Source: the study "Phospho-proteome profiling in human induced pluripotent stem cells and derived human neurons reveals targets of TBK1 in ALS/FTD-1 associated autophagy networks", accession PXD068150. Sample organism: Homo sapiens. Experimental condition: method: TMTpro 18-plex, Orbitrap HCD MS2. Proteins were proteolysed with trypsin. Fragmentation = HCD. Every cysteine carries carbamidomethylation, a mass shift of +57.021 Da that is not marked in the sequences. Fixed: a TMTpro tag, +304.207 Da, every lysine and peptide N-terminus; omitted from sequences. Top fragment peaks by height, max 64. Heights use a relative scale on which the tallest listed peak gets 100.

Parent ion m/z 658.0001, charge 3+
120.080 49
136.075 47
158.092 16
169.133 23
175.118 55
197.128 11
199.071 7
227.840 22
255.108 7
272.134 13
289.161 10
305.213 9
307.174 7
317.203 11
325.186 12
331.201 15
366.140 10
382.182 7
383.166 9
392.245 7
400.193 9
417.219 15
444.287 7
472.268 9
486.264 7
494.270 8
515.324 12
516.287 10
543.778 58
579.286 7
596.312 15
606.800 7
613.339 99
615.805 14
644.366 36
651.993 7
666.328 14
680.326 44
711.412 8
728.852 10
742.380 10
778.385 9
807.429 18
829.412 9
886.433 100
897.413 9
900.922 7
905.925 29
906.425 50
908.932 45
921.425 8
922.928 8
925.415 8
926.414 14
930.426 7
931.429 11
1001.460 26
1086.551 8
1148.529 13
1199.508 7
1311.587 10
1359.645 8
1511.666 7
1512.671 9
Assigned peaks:
120.080,imm F
136.075,imm Y
158.092,y1-NH3
169.133,int PV-CO
175.118,y1
197.128,int PV
272.134,y2-NH3
289.161,y2
305.213,tag ion
307.174,y5++
325.186,int PVQ
331.201,b3++
400.193,y3-NH3
417.219,y3
486.264,b5++
515.324,b2-NH3
516.287,y4
543.778,b6++
596.312,y5-NH3
606.800,b8-H2O++
613.339,y5
615.805,b8++
644.366,b3-NH3
651.993,p-H2O+++
680.326,b9++
728.852,b10++
742.380,y6
778.385,b11++
807.429,b4-NH3
829.412,y7
886.433,y8
1001.460,y9
1086.551,b6
1148.529,y10
1311.587,y11
1359.645,b9
1511.666,y13
1512.671,y13 isotope
Rank 1: RAEYFDGSEPVQNR
How sure: 0.99
Next best: none found
Modifications: only the fixed ones
Elemental formula: C79[13C]7H131N23[15N]2O28
Theoretical neutral mass: 1970.9771 Da
Intensity explained: 71%
Bond coverage: 12 of 13
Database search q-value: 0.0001
Protein's organism: Homo sapiens
Observed mass: 1970.978 Da
Residues the ladder does not order: A2-E3